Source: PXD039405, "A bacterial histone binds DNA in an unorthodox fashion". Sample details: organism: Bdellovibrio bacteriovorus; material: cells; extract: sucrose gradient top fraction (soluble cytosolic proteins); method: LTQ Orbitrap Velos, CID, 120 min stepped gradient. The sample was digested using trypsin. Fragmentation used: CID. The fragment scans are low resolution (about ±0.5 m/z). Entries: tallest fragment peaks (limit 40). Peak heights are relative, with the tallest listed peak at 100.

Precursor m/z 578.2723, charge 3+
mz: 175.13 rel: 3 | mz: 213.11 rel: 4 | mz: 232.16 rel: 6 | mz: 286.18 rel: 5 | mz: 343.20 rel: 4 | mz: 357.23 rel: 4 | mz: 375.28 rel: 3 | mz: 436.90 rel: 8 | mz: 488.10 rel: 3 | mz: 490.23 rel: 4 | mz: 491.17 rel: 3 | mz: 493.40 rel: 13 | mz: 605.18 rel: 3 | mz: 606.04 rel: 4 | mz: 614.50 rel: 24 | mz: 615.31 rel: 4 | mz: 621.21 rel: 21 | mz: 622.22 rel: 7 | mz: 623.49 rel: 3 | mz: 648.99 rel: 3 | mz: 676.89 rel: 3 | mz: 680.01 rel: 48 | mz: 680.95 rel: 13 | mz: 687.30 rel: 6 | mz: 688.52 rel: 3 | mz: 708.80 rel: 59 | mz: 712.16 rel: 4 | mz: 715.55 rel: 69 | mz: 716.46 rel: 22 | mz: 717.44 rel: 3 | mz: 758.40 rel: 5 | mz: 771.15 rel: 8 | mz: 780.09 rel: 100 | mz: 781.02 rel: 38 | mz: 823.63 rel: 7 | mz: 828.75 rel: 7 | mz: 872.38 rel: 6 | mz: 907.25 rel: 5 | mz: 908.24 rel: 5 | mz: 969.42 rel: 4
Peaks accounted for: 687.30 y(6)+, 758.40 y(7)+ +A, 872.38 y(8)+ +N, 436.90 y(8)++, 493.40 y(9)++ +L, 614.50 y(11)++ +EL, 680.01 y(12)++ +M, 715.55 y(13)++ +A, 780.09 y(14)++ +E, 823.63 y(15)++ +S, 175.13 b(2)+ +SS, 375.28 b(4)+ +EA, 771.15 y(14)-H2O++ or y(14)-NH3++
Hits:
1) SSEAMELLNAMNTGHK (high, 99%)
Modified residues: none; Theoretical neutral mass: 1731.7920 Da; Error: +1.8 ppm; Cleavages seen: 9 of 15; Neutral mass: 1731.795 Da; Order taken from the database: E6-L7, M11-K16